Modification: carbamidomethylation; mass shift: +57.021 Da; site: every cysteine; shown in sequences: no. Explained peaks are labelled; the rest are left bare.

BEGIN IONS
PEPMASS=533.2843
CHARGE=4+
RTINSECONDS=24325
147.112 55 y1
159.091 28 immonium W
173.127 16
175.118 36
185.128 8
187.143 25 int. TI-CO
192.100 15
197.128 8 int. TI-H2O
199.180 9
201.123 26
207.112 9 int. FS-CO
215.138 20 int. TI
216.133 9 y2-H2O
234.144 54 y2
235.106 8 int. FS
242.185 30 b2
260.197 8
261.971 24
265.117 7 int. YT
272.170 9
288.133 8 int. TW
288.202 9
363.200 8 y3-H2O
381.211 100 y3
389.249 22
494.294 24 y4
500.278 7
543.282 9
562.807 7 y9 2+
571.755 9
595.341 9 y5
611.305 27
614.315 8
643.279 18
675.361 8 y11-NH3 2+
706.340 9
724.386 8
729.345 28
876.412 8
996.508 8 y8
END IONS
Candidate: IKYTEEEIKTWNTIFSK, probability 99%
Modified residues: none
Molecular formula: C99H152N22O30
Calculated mass: 2129.1045 Da
Mass error: +1.7 ppm
Explained intensity: 58%
Bond coverage: 8 of 16
Order not shown by the fragments: I1-K2, Y3-I8, T10-N12
Another precursor seems to contribute: GRDTIADFLDSYVK (3+), giving b5 543.282, y6 724.386, b7 729.345, b8 876.412

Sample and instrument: The sample analysed here came from Trichoplax sp. H2. Experimental condition: material: whole animals. Proteins were subjected to digestion with trypsin. Peptides were fragmented with HCD and the spectra were recorded on Q Exactive.